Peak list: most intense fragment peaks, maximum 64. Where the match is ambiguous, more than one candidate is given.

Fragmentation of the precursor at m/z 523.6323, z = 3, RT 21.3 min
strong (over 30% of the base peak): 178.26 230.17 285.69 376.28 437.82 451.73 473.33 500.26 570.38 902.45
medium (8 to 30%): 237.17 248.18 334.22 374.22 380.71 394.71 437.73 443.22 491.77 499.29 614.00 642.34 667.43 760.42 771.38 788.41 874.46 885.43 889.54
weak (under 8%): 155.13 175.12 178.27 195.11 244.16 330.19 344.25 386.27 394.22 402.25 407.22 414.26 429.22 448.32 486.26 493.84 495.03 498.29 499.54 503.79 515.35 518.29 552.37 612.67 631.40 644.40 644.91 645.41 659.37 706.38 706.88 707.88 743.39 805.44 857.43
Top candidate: [+229.1629]-RESGENPPPK[+229.1629] - near certain, 99%
Modifications: a TMT 6/10/11-plex tag on the N-terminus and a TMT 6/10/11-plex tag on K10; Molecular formula: C62[13C]8H115N17[15N]2O21; Calculated mass: 1567.8724 Da; Error: +1.7 ppm; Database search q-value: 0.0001; Measured neutral mass: 1567.875 Da
Fragment assignments: 195.11 is PP internal, 230.17 is intact tag, 237.17 is y2^2, 285.69 is y3^2, 330.19 is b4^2, 334.22 is y4^2, 376.28 is y1, 386.27 is b1, 394.71 is b5^2, 443.22 is b6-17^2, 451.73 is b6^2, 473.33 is y2, 498.29 is b2-17, 500.26 is b7^2, 552.37 is y3-18, 570.38 is y3, 642.34 is b4-17, 659.37 is b4, 667.43 is y4, 760.42 is a5, 771.38 is b5-17, 788.41 is b5, 874.46 is a6, 885.43 is b6-17, 902.45 is b6

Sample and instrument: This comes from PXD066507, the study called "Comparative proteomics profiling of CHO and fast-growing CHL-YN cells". Species sampled: Cricetulus griseus. Recorded for this sample: tmt channels: CHO-K1-IgG cells, CHL-YN-IgG cells, lung tissue (triplicates); fraction: 24. For digestion, trypsin was used. Fragmentation was carried out by HCD, with Orbitrap Fusion Lumos as the instrument.